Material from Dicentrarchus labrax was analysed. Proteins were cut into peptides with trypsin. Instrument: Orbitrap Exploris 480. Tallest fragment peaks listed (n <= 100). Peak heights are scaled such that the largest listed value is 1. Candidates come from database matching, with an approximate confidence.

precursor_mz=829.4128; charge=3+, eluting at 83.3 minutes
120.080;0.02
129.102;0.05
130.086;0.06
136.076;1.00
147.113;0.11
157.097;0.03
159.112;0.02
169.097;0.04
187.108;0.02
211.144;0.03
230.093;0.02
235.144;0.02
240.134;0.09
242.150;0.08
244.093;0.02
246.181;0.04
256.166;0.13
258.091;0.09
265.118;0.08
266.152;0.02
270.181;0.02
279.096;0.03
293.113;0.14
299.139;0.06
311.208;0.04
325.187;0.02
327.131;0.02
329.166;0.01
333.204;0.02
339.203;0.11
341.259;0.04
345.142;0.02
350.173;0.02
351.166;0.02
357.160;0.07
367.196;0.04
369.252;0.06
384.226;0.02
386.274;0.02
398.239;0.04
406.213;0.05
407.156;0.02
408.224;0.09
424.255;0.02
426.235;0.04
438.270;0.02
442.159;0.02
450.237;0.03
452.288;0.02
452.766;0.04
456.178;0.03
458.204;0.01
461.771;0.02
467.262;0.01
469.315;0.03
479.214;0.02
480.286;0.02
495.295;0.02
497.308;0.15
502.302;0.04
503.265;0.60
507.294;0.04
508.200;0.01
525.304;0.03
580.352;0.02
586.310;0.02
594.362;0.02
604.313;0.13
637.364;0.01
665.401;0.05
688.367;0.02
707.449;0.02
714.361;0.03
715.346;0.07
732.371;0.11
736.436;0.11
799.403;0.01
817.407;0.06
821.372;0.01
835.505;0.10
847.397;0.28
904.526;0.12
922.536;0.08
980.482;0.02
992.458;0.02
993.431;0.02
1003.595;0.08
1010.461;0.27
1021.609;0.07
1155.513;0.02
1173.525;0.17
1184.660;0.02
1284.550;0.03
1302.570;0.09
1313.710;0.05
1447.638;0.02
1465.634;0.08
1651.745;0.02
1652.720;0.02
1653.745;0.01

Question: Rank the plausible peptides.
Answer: VGVLQPAAVSVYEYYDQTPC[+57.0215]VK (prob. 99%)

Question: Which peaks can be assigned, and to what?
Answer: [(136.076, "Imm-Y"), (503.265, "y4"), (847.397, "y7"), (1010.461, "y8"), (1173.525, "y9"), (497.308, "b5"), (293.113, "int(YE)"), (256.166, "b3"), (604.313, "y5"), (904.526, "b10-H2O"), (339.203, "int(LQP)"), (147.113, "y1"), (736.436, "b8"), (732.371, "y6"), (835.505, "b9"), (1302.570, "y10"), (258.091, "int(PC[+57.0215])"), (240.134, "int(PAA)"), (1003.595, "b11-H2O"), (922.536, "b10"), (265.118, "int(YE-CO)"), (242.150, "int(LQ)"), (1465.634, "y11"), (357.160, "int(PC[+57.0215]V)"), (1021.609, "b11"), (715.346, "y6-NH3"), (130.086, "y1-NH3"), (369.252, "b4"), (1313.710, "b13"), (665.401, "b7"), (129.102, "a2"), (406.213, "y3"), (398.239, "int(GVLQ)"), (246.181, "y2"), (426.235, "int(PAAVS)"), (169.097, "int(PA)"), (469.315, "a5"), (1284.550, "y10-H2O"), (456.178, "int(YEY)"), (714.361, "y6-H2O"), (525.304, "int(PAAVSV)"), (157.097, "b2"), (279.096, "int(YD)"), (327.131, "int(DQT-H2O)"), (1651.745, "y13"), (442.159, "int(YYD)"), (270.181, "int(GVL)"), (407.156, "int(YDQ)"), (479.214, "int(SVYE)"), (480.286, "b5-NH3"), (1155.513, "y9-H2O"), (594.362, "b6"), (244.093, "int(DQ)"), (993.431, "y8-NH3"), (992.458, "y8-H2O"), (1184.660, "b12"), (438.270, "int(VLQP)"), (159.112, "int(VS-CO)"), (187.108, "int(VS)"), (345.142, "int(DQT)"), (350.173, "int(SVY)"), (458.204, "int(TPC[+57.0215]V)"), (508.200, "int(YDQT)")]